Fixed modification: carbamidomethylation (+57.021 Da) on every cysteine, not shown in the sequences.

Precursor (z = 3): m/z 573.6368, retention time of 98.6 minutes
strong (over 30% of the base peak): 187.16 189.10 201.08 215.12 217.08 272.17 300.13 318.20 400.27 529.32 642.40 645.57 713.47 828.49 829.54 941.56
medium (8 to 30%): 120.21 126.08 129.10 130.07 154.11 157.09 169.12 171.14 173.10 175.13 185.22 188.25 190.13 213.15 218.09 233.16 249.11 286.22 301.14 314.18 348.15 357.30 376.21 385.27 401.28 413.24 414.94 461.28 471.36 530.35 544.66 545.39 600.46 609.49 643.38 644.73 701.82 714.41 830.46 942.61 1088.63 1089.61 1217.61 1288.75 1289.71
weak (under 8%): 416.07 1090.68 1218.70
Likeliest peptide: SETIAEFIDALEKPR
Certainty: 99%
Mods: none | Formula: C76H123N19O26 | Calculated monoisotopic mass: 1717.8887 Da | Mass error: -0.1 ppm | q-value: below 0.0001 | Protein match: 6-phosphogluconate dehydrogenase, decarboxylating (gnd, A0QYE7) | Location: 65-79 | Measured neutral mass: 1717.889 Da | Order taken from the database: S1-E2
Fragment ions:
120.21	F immonium
157.09	y1-H2O
175.13	y1
189.10	a2
217.08	b2
272.17	y2
300.13	b3-H2O
318.20	b3
357.30	y6^2
400.27	y3
401.28	y3 iso1
413.24	b4-H2O
414.94	y7^2
471.36	y8^2
529.32	y4
530.35	y4 iso1
544.66	y14^3 or y9^2
600.46	y10-H2O^2
609.49	y10^2
642.40	y5
643.38	y5 iso1
644.73	y11^2
701.82	y12^2
713.47	y6
714.41	y6 iso1
828.49	y7
829.54	y7 iso1
941.56	y8
942.61	y8 iso1
1088.63	y9
1089.61	y9 iso1
1217.61	y10
1218.70	y10 iso1
1288.75	y11
1289.71	y11 iso1

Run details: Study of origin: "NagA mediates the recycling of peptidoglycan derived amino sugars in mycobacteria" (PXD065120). The sample under study is from Mycolicibacterium smegmatis. Conditions of this sample: material: whole cells; medium: Middlebrook 7H9; time: mid-exponential phase (OD600 0.8); genotype: nagA deletion mutant. Digestion: trypsin. Tandem mass spectra were obtained on Orbitrap Fusion. Expect fragment mass errors of up to 0.5 m/z.